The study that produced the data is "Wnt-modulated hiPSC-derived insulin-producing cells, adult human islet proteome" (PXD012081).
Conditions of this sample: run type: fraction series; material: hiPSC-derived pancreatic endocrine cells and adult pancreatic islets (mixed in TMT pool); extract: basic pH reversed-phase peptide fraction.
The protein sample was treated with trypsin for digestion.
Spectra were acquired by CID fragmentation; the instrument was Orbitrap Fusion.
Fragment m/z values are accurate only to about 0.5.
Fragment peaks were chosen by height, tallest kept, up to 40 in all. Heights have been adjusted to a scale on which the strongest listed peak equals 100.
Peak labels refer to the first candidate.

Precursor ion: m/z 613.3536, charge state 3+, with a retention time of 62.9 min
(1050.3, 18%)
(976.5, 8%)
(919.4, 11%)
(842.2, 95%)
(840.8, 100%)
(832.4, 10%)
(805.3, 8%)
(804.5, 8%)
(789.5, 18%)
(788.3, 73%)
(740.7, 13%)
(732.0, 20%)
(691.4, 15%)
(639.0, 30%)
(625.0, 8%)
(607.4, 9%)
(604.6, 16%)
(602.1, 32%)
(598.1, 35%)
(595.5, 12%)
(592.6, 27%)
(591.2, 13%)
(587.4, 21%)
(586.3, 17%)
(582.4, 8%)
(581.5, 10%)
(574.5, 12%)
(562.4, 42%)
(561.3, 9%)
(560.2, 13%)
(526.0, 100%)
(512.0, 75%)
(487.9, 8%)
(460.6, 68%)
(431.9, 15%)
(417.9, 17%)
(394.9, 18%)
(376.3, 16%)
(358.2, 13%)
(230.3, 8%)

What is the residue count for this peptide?
Residues: 10.

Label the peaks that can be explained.
376.3,y1
562.4,y3
691.4,y4
788.3,y5
394.9,y5++
976.5,y7
587.4,b1
431.9,b3++
526.0,b5++
574.5,b6++
639.0,b7++
732.0,b9++
358.2,b2++ or y1-H2O
460.6,y6++ or b4++
919.4,y6 or b4
607.4,precursor-H2O+++
789.5,y5 iso1

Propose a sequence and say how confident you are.
1. (tmt)-K(tmt)QFGMPEGEK(tmt) (99%)